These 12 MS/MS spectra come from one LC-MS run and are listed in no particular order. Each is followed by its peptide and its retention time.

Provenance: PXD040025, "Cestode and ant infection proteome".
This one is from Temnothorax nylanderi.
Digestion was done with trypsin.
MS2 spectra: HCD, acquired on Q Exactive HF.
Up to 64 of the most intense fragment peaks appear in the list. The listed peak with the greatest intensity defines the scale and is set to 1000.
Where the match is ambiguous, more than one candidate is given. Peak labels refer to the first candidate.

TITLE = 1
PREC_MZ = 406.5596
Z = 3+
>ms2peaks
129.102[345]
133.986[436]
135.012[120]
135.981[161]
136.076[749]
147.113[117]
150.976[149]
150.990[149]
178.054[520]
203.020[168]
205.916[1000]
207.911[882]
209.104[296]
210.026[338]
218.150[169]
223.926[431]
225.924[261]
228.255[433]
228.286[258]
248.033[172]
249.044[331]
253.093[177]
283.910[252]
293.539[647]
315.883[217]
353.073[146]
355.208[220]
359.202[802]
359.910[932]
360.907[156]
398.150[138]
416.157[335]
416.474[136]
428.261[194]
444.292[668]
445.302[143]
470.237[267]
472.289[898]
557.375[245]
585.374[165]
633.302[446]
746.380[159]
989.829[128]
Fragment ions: [(147.113, "y1 +K"), (218.150, "y2 +A"), (355.208, "y3 +H"), (470.237, "y4 +D"), (633.302, "y5 +Y"), (746.380, "y6 +L"), (359.202, "b3 +RTT"), (472.289, "b4 +L"), (585.374, "b5 +L"), (129.102, "y1-H2O"), (444.292, "a4"), (557.375, "a5"), (416.157, "internal YDH"), (136.076, "imm. Y")]
Candidate: RTTLLYDHAK
Probability correct: 0.99
RT: 26.6 min

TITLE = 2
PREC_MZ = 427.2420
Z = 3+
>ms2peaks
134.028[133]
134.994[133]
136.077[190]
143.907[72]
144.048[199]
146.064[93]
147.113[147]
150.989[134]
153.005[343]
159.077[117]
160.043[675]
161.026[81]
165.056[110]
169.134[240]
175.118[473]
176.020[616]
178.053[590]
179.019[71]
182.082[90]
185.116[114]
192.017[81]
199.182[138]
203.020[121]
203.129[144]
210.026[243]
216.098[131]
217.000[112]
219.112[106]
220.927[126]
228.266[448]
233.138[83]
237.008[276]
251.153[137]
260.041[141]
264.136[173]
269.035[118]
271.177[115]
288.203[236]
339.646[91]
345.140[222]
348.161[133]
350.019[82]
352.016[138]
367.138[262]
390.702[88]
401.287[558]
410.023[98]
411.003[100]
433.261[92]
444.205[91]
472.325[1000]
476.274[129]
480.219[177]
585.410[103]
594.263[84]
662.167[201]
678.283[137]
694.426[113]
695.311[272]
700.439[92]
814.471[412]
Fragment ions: [(175.118, "y1 +R"), (288.203, "y2 +I"), (401.287, "y3 +L"), (472.325, "y4 +A"), (585.410, "y5 +I"), (700.439, "y6 +D"), (814.471, "y7 +N"), (476.274, "y8^2 +H"), (216.098, "b2 +TN"), (695.311, "b6"), (348.161, "b6^2"), (271.177, "y2-NH3"), (678.283, "b6-NH3"), (339.646, "b6-NH3^2"), (367.138, "internal HND"), (480.219, "internal LHND")]
Candidate: TNLHNDIALIR
Probability correct: 0.99
RT: 58.5 min

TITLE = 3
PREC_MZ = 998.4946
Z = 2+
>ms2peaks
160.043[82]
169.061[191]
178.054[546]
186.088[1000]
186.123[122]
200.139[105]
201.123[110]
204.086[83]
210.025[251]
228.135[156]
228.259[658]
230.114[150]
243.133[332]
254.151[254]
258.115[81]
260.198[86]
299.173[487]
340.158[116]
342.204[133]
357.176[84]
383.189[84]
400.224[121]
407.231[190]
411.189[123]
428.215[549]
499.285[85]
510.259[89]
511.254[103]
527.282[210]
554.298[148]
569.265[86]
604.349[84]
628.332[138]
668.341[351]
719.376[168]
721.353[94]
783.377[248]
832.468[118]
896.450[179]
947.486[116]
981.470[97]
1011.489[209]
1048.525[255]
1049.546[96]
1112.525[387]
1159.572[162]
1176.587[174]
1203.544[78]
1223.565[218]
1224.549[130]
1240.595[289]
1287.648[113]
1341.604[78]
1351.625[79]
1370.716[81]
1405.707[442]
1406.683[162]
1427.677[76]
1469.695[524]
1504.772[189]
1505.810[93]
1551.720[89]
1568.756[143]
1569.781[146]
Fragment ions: [(260.198, "y2 +LK"), (407.231, "y3 +M(ox)"), (554.298, "y4 +F"), (668.341, "y5 +N"), (783.377, "y6 +D"), (896.450, "y7 +I"), (1011.489, "y8 +D"), (1112.525, "y9 +T"), (1240.595, "y10 +Q"), (1469.695, "y12 +TQ"), (1568.756, "y13 +V"), (186.088, "b2 +AN"), (299.173, "b3 +L"), (428.215, "b4 +E"), (527.282, "b5 +V"), (628.332, "b6 +T"), (604.349, "y5-CH4SO"), (719.376, "y6-CH4SO"), (947.486, "y8-CH4SO"), (1048.525, "y9-CH4SO"), (1176.587, "y10-CH4SO"), (1223.565, "y10-NH3"), (1351.625, "y11-NH3"), (1405.707, "y12-CH4SO"), (1504.772, "y13-CH4SO"), (1551.720, "y13-NH3"), (169.061, "b2-NH3"), (411.189, "b4-NH3"), (510.259, "b5-NH3"), (499.285, "a5"), (200.139, "internal NL-CO"), (201.123, "internal VT"), (228.135, "internal NL"), (230.114, "internal TQ"), (243.133, "internal LE"), (342.204, "internal LEV"), (357.176, "internal NLE")]
Candidate: ANLEVTQQTDIDNFM(ox)LK
Probability correct: 0.99
RT: 84.8 min

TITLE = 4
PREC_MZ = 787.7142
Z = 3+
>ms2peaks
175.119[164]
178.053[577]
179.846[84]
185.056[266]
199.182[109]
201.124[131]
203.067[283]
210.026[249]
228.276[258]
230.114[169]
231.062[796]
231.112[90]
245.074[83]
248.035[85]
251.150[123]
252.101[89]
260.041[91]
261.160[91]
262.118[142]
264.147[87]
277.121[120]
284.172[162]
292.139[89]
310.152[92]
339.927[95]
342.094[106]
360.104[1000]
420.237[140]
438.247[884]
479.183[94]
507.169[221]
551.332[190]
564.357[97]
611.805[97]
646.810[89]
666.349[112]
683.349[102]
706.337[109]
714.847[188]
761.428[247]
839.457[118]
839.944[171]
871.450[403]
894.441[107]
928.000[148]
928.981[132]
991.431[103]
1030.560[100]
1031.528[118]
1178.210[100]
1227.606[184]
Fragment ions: [(284.172, "y2 +HK"), (438.247, "y4 +PG"), (551.332, "y5 +I"), (666.349, "y6 +D"), (894.441, "y8 +NN"), (714.847, "y12^2"), (871.450, "y15^2 +SLL"), (928.000, "y16^2 +L"), (231.062, "b2 +DD"), (360.104, "b3 +E"), (507.169, "b4 +F"), (420.237, "y4-H2O"), (706.337, "y12-NH3^2"), (342.094, "b3-H2O"), (203.067, "a2"), (201.124, "internal LS"), (251.150, "internal LH"), (261.160, "internal FL"), (277.121, "internal EF"), (292.139, "internal PGH")]
Candidate: DDEFLSLLHIM(ox)HNNDIPGHK
Probability correct: 0.99
RT: 88.7 min

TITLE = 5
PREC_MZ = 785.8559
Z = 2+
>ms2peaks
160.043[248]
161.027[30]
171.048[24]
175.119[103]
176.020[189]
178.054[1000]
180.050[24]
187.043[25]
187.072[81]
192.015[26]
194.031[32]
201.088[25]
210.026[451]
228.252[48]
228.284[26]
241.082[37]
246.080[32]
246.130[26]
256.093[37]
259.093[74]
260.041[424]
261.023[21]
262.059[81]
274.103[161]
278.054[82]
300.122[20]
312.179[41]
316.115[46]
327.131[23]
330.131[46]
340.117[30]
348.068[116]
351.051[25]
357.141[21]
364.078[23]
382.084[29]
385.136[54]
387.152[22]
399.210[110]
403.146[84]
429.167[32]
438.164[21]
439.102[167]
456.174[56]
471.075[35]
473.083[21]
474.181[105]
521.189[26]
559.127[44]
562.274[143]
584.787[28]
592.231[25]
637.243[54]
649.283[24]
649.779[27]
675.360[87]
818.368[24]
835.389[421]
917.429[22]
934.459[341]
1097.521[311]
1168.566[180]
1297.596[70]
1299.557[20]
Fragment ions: [(175.119, "y1 +R"), (312.179, "y2 +H"), (399.210, "y3 +S"), (562.274, "y4 +Y"), (675.360, "y5 +I"), (835.389, "y6 +C(cam)"), (934.459, "y7 +V"), (1097.521, "y8 +Y"), (1168.566, "y9 +A"), (584.787, "y9^2"), (1297.596, "y10 +E"), (274.103, "b3 +SGE"), (403.146, "b4 +E"), (474.181, "b5 +A"), (637.243, "b6 +Y"), (818.368, "y6-NH3"), (917.429, "y7-NH3"), (256.093, "b3-H2O"), (385.136, "b4-H2O"), (456.174, "b5-H2O"), (316.115, "internal GEE"), (330.131, "internal EEA"), (387.152, "internal GEEA")]
Candidate: SGEEAYVC(cam)IYSHR
Probability correct: 0.99
RT: 54.1 min

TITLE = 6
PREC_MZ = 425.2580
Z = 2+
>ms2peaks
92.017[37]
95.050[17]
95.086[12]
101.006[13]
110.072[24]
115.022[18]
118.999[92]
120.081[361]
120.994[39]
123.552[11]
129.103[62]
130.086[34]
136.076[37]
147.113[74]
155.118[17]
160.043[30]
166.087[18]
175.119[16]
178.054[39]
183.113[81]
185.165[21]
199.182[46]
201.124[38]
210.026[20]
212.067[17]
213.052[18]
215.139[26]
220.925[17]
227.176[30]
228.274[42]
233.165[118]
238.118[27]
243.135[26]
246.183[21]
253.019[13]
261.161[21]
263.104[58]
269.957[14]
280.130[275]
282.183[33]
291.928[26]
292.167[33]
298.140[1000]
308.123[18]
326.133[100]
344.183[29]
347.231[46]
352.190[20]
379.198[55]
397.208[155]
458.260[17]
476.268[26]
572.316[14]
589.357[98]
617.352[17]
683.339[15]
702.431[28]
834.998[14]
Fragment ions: [(147.113, "y1 +K"), (246.183, "y2 +V"), (347.231, "y3 +T"), (476.268, "y4 +E"), (589.357, "y5 +L"), (702.431, "y6 +L"), (261.161, "b2 +FL"), (129.103, "y1-H2O"), (130.086, "y1-NH3"), (458.260, "y4-H2O"), (233.165, "a2"), (344.183, "internal LET"), (120.081, "imm. F")]
Candidate: FLLETVK
Probability correct: 0.99
RT: 70.0 min

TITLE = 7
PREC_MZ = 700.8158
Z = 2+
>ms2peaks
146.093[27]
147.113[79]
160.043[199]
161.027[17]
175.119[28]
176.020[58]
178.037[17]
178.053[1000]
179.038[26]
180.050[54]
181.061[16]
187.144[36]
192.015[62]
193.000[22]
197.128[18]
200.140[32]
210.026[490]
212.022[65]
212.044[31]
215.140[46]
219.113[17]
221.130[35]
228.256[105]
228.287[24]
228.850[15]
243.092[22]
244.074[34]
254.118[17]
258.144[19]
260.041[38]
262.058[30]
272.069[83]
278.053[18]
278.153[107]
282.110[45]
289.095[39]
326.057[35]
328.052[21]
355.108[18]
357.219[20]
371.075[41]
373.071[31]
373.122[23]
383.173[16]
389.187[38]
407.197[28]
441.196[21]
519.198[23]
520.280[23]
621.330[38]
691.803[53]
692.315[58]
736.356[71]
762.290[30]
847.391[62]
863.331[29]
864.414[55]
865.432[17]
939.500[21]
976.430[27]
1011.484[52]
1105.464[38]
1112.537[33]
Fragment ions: [(147.113, "y1 +K"), (278.153, "y2 +M"), (407.197, "y3 +E"), (520.280, "y4 +L"), (621.330, "y5 +T"), (736.356, "y6 +D"), (864.414, "y7 +Q"), (1011.484, "y8 +F"), (1112.537, "y9 +T"), (289.095, "b2 +QC(cam)"), (389.187, "y3-H2O"), (847.391, "y7-NH3"), (272.069, "b2-NH3"), (373.122, "b3-NH3"), (519.198, "b4-H2O"), (762.290, "b6-H2O"), (863.331, "b7-H2O"), (976.430, "b8-H2O"), (1105.464, "b9-H2O"), (691.803, "p-H2O^2")]
Candidate: QC(cam)TFQDTLEMK
Probability correct: 0.99
RT: 65.6 min

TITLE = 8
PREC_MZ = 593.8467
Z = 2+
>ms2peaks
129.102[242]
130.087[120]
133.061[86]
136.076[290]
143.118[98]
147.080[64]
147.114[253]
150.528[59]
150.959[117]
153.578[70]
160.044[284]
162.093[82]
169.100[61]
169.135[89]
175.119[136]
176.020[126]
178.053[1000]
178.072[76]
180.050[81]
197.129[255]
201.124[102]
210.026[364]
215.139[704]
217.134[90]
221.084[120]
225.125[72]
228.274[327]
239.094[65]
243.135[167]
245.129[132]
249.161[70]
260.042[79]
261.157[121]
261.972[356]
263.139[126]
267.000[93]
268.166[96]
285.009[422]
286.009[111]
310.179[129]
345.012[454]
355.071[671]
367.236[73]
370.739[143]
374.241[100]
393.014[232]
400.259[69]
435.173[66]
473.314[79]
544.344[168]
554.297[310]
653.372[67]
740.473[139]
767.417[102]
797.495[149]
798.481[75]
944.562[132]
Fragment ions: [(147.114, "y1 +K"), (261.157, "y2 +N"), (374.241, "y3 +I"), (473.314, "y4 +V"), (544.344, "y5 +A"), (740.473, "y7 +PV"), (370.739, "y7^2"), (797.495, "y8 +G"), (944.562, "y9 +F"), (243.135, "b2 +EI"), (129.102, "y1-H2O"), (130.087, "y1-NH3"), (225.125, "b2-H2O"), (215.139, "a2"), (268.166, "internal PVA"), (367.236, "internal PVAV")]
Candidate: EIFGPVAVINK
Probability correct: 0.99
RT: 85.3 min

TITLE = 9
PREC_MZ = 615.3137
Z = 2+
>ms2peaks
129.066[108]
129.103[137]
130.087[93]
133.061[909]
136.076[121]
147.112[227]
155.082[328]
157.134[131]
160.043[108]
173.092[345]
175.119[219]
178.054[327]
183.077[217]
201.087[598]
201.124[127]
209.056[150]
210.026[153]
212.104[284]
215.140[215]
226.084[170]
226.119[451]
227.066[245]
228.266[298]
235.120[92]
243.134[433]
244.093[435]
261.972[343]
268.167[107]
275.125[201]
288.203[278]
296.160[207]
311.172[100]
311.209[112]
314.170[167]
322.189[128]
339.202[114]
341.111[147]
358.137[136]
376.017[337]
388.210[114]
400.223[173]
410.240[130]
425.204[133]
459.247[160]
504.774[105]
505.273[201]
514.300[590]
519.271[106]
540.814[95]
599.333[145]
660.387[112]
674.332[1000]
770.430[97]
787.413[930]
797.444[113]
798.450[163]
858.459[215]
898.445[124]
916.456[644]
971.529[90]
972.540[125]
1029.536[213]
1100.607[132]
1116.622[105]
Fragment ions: [(175.119, "y1 +R"), (288.203, "y2 +I"), (514.300, "y4 +PE"), (674.332, "y5 +C(cam)"), (787.413, "y6 +I"), (916.456, "y7 +E"), (1029.536, "y8 +L"), (201.087, "b2 +EA"), (314.170, "b3 +L"), (400.223, "y3-NH3"), (898.445, "y7-H2O"), (183.077, "b2-H2O"), (296.160, "b3-H2O"), (425.204, "b4-H2O"), (173.092, "a2")]
Candidate: EALEIC(cam)PEIR
Probability correct: 0.99
RT: 73.3 min

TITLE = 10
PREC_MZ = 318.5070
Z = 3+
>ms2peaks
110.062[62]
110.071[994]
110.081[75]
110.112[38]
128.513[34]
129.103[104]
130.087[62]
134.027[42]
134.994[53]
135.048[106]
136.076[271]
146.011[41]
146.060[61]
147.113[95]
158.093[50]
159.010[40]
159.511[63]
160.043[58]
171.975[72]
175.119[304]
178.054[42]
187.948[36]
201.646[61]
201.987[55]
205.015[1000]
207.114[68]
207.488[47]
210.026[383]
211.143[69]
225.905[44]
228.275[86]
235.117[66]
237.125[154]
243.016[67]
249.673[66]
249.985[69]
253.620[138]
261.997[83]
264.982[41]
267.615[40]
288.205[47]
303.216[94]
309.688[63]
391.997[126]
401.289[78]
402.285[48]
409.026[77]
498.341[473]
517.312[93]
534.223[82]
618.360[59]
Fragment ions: [(175.119, "y1 +R"), (303.216, "y2 +K"), (402.285, "y3 +V"), (201.646, "y3^2"), (517.312, "y4 +D"), (618.360, "y5 +T"), (158.093, "y1-NH3"), (534.223, "b5-H2O"), (237.125, "a2"), (136.076, "imm. Y")]
Candidate: TYATDVKR
Probability correct: 0.99
RT: 18.9 min

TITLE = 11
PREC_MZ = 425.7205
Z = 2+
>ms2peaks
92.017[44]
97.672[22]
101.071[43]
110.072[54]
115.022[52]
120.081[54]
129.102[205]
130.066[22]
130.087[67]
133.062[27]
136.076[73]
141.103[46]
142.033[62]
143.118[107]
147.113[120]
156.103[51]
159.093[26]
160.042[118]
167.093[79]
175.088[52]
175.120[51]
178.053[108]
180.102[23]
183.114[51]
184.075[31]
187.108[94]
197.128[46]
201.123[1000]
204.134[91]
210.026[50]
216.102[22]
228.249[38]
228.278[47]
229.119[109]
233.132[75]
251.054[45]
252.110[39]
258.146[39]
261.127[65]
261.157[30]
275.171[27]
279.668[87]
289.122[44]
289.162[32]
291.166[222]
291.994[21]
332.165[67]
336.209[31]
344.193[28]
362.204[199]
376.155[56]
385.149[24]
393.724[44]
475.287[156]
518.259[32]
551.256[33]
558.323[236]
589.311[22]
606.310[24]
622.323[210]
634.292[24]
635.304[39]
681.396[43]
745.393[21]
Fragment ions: [(147.113, "y1 +K"), (204.134, "y2 +G"), (291.166, "y3 +S"), (362.204, "y4 +A"), (475.287, "y5 +L"), (622.323, "y6 +M(ox)"), (229.119, "b2 +DI"), (376.155, "b3 +M(ox)"), (129.102, "y1-H2O"), (130.087, "y1-NH3"), (187.108, "y2-NH3"), (344.193, "y4-H2O"), (558.323, "y6-CH4SO"), (201.123, "a2"), (393.724, "p-CH4SO^2"), (233.132, "internal IM(ox)-CO"), (261.127, "internal IM(ox)"), (332.165, "internal M(ox)LA")]
Candidate: DIM(ox)LASGK
Probability correct: 0.99
RT: 37.5 min

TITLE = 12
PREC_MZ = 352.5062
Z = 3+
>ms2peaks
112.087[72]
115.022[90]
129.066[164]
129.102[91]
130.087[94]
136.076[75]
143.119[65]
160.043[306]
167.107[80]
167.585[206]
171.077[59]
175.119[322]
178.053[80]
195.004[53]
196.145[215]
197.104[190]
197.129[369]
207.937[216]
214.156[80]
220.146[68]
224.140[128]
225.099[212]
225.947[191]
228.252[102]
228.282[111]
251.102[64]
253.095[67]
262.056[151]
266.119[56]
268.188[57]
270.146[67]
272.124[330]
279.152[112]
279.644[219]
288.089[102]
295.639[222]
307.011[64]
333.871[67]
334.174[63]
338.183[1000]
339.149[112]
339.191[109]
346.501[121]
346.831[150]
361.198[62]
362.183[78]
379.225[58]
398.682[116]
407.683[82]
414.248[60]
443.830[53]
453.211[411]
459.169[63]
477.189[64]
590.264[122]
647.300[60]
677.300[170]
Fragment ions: [(175.119, "y1 +R"), (338.183, "y2 +Y"), (453.211, "y3 +D"), (590.264, "y4 +H"), (295.639, "y4^2"), (677.300, "y5 +S"), (339.149, "y5^2"), (407.683, "y6^2 +H"), (272.124, "y6^3"), (398.682, "y6-H2O^2"), (224.140, "b2-H2O"), (361.198, "b3-H2O"), (362.183, "b3-NH3"), (214.156, "a2"), (346.501, "p-H2O^3"), (346.831, "p-NH3^3"), (112.087, "imm. R-NH3"), (136.076, "imm. Y")]
Candidate: QIHSHDYR
Probability correct: 0.99
RT: 14.1 min